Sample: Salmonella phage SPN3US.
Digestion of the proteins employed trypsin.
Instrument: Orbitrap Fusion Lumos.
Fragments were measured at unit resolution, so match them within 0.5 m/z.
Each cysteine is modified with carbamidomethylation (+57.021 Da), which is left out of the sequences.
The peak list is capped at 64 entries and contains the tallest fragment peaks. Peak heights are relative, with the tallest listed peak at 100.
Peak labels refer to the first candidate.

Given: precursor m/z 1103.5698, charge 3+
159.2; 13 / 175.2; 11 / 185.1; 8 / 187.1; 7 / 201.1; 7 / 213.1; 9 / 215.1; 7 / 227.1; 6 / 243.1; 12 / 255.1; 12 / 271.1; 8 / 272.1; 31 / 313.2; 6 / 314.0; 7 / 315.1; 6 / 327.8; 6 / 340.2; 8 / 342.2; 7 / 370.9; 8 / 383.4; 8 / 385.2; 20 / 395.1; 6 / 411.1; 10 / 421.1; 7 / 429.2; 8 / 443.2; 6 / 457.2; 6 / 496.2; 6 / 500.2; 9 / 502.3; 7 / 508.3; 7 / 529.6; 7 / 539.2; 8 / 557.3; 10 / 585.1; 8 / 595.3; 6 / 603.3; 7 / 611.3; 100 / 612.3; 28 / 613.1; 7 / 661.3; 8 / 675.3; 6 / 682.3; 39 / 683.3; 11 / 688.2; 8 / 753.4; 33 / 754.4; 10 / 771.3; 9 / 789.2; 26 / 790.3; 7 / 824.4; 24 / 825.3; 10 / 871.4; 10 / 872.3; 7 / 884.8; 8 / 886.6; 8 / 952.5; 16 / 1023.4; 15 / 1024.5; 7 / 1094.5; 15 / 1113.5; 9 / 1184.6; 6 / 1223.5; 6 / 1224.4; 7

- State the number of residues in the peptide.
  A total of 31 residues.

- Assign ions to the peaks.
  175.2: y(1)+, 272.1: y(2)+, 385.2: y(3)+, 611.3: y(5)+, 682.3: y(6)+, 753.4: y(7)+, 824.4: y(8)+, 952.5: y(9)+, 1023.4: y(10)+, 1094.5: y(11)+, 1223.5: y(12)+, 243.1: b(2)+, 429.2: b(3)+, 500.2: b(4)+, 557.3: b(5)+, 688.2: b(6)+, 789.2: b(7)+, 255.1: y(2)-NH3+, 496.2: y(4)-H2O+, 411.1: b(3)-H2O+, 539.2: b(5)-H2O+, 771.3: b(7)-H2O+, 159.2: imm(W), 612.3: y(5)+ iso1, 683.3: y(6)+ iso1, 754.4: y(7)+ iso1, 790.3: b(7)+ iso1, 1024.5: y(10)+ iso1

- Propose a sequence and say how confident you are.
  ELWAGMTPPLLSSFEIEALEAAQAAAPELPR (near certain, 99%)

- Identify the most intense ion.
  That's y(5)+ at m/z 611.3, in other words the last 5 residues (PELPR), charge 1+.

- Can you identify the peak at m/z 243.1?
  At m/z 243.1: b(2)+, corresponding to the first 2 residues (EL), charge 1+.